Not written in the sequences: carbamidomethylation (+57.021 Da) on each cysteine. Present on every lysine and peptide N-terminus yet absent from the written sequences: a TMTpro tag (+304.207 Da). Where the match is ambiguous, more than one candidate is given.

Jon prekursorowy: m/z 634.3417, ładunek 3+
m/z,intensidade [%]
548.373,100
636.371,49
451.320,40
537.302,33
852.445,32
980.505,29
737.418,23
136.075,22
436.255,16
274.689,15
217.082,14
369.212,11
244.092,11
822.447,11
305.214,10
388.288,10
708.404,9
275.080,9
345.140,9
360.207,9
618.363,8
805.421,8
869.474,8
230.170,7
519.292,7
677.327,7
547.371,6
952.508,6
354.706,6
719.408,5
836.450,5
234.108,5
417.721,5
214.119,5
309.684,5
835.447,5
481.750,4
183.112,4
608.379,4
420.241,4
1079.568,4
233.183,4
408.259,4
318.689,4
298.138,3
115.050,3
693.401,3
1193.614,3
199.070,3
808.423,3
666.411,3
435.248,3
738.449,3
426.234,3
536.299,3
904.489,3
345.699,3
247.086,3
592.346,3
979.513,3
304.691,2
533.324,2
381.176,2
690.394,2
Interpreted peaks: internal TD-H2O = 199.070 | internal VN = 214.119 | internal TD = 217.082 | internal DQ = 244.092 | internal NC-CO = 247.086 | y2²⁺ = 274.689 | internal NC = 275.080 | whole tag = 305.214 | internal TDQ = 345.140 | y3²⁺ = 354.706 | a1 = 408.259 | b1 = 436.255 | y1 = 451.320 | b2-H2O = 519.292 | b2 = 537.302 | y2 = 548.373 | a3 = 608.379 | b3-H2O = 618.363 | b3 = 636.371 | y3-H2O = 690.394 | y3 = 708.404 | b4-H2O = 719.408 | b4 = 737.418 | y4-NH3 = 805.421 | y4 = 822.447 | b5 = 852.445 | y5-NH3 = 904.489 | a6 = 952.508 | b6 = 980.505 | b7 = 1079.568 | b8 = 1193.614
Matches:
1. MTVTDQVNCPK | 99%
Mods: only the fixed ones
Mass error: -0.6 ppm
Cleavages seen: 10 of 10
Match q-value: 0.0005
Taxon: Homo sapiens
Measured neutral mass: 1900.003 Da

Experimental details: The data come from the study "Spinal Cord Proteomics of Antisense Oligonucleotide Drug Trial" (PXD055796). Sampled organism(s): Homo sapiens. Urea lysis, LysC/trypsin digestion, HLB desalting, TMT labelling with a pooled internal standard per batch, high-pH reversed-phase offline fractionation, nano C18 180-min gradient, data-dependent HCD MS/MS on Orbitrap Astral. Conditions of this sample: run type: fraction series; material: spinal cord tissue; extract: high-pH reversed-phase peptide fraction; fraction: 87. Proteins were cut into peptides with trypsin. Setup: Orbitrap Astral, HCD.